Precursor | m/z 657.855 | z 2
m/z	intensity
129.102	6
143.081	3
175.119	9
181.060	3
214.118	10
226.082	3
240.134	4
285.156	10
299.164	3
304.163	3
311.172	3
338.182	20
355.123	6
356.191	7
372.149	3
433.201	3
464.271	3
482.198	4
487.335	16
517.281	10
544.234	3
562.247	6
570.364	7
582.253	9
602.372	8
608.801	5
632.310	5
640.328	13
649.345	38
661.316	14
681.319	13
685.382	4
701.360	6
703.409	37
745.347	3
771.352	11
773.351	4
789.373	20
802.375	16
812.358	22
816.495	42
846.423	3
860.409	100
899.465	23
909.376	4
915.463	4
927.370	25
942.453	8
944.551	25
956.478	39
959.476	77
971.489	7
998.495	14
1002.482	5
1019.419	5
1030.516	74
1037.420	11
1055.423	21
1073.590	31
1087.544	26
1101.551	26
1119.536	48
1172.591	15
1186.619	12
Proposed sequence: KVDDC[+71.0371]IGPVVAK
Confidence in the match: very weak, 35%
Assignments:
y6: 570.364
y10: 1087.544
y11: 1186.619
b6: 745.347
b7: 802.375
b9: 998.495
y1-H2O: 129.102
precursor-NH3 2+: 649.345

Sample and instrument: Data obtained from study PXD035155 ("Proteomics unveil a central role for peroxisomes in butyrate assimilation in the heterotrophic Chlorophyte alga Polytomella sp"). Source organism: Polytomella sp. SAG 198.80. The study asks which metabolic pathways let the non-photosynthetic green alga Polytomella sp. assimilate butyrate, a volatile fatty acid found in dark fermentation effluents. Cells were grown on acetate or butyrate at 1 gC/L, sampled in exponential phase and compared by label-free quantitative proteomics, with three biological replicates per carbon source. Sample details: strain: SAG 198.80; material: cells; medium: HAP medium with acetate (1 gC/L); time: exponential growth phase. Digestion: trypsin. The measurements were made on Q Exactive HF.